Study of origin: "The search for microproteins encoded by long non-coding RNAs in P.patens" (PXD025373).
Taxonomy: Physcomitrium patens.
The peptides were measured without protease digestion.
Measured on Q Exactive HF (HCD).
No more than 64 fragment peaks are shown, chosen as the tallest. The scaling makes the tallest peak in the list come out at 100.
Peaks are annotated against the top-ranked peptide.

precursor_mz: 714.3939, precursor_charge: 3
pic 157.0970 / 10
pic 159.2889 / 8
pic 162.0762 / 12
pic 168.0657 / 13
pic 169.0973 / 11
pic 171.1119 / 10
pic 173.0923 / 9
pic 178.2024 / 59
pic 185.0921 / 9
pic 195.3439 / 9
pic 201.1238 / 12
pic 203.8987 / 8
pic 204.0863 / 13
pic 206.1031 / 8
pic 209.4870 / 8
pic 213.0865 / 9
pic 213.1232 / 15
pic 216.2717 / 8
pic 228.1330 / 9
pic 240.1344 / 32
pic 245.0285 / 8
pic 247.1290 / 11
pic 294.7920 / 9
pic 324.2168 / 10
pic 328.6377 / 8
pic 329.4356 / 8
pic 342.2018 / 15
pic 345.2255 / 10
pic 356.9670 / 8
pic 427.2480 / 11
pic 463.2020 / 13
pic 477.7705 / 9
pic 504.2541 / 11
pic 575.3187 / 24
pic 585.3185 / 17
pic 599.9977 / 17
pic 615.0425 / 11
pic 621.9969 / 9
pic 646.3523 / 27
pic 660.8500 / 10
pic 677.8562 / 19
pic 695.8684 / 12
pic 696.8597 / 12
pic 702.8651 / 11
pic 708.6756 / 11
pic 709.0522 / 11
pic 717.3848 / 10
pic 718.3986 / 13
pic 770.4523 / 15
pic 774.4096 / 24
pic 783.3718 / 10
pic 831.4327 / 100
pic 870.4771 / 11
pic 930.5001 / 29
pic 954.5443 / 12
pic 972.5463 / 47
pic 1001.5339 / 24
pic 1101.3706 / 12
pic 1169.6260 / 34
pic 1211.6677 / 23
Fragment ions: 157.0970 -> internal VG, 169.0973 -> internal PA, 171.1119 -> internal AV, 201.1238 -> b2, 228.1330 -> internal AVG, 240.1344 -> internal PAA, 345.2255 -> y3, 427.2480 -> b8-H2O(2+), 477.7705 -> b9-H2O(2+), 585.3185 -> y13(2+), 646.3523 -> y6, 677.8562 -> y15-NH3(2+), 717.3848 -> y7, 770.4523 -> b7, 774.4096 -> y8, 831.4327 -> y9, 930.5001 -> y10, 954.5443 -> b9-H2O, 972.5463 -> b9, 1001.5339 -> y11, 1169.6260 -> y13, 1211.6677 -> b12
Assignment: LSRNSLVTTPAAVGGASDVARV (0.90)
Modifications: none
Chemical formula: C90H157N29O31
Theoretical neutral mass: 2140.1600 Da
Precursor error: -0.1 ppm
Share of listed intensity explained: 52%
Backbone bonds with an ion: 10 of 21
Protein: Molybdopterin synthase catalytic subunit (LOC112290108, A9S6R9)
Taxon: Physcomitrium patens
Measured neutral mass: 2140.160 Da